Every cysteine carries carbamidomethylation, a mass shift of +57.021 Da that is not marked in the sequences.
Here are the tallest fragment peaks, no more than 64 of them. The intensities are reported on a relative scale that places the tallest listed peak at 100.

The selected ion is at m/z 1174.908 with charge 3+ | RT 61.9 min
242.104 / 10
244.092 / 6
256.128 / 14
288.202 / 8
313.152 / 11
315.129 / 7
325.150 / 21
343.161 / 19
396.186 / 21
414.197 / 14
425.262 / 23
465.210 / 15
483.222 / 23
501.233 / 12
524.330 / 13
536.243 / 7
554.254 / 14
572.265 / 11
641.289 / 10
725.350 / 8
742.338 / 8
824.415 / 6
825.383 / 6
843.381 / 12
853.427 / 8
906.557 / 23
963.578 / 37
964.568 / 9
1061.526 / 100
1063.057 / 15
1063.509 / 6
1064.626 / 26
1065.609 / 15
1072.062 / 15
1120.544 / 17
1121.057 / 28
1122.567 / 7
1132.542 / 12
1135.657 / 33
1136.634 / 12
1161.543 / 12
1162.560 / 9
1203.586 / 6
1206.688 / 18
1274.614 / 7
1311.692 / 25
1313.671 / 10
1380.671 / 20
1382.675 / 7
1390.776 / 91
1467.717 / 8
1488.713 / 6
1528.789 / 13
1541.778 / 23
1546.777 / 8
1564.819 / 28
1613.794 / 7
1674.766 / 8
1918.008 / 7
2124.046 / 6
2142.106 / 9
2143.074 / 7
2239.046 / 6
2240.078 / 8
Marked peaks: y2 +IR = 288.202, y3 +H = 425.262, y4 +V = 524.330, y8 = 906.557, y9 +G = 963.578, y10 +T = 1064.626, y11 +A = 1135.657, y12 +A = 1206.688, y14 +PS = 1390.776, y16 +SS = 1564.819, y22 = 2143.074, y23 +P = 2240.078, y23²⁺ = 1120.544, b15 = 1380.671, b36²⁺ = 1674.766, y23-H3PO4 = 2142.106, y24-NH3²⁺ = 1162.560, y27-H2O²⁺ = 1313.671, b3-H2O = 256.128, b4-H2O = 343.161, b5-H2O = 414.197, b6-H2O = 501.233, b7-H2O = 572.265, b12-H2O = 1063.509
Assignment: TTASASASTTTTTTPGS[Phospho]PSGISSPSAATGPTALVHIR [50%]; or TTASASASTTTTTTPGSPSGISS[Phospho]PSAATGPTALVHIR [15%]; or TTASASASTTTTTTPGSPS[Phospho]GISSPSAATGPTALVHIR [15%]; or anything else [20%]
The site of the modification is ambiguous.
Observed mass: 3521.702 Da

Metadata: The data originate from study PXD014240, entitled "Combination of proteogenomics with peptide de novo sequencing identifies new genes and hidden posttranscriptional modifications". The material is from Sordaria macrospora. Proteogenomics study refining the genome annotation of the model fungus Sordaria macrospora by combining database searches, six-frame translation and de novo peptide sequencing. Wild-type mycelium was grown in different media (BMM, CM, SWG) and for different times (2 to 7 days) to cover developmental and physiological states, including detection of A-to-I RNA editing events. Cleaved with trypsin.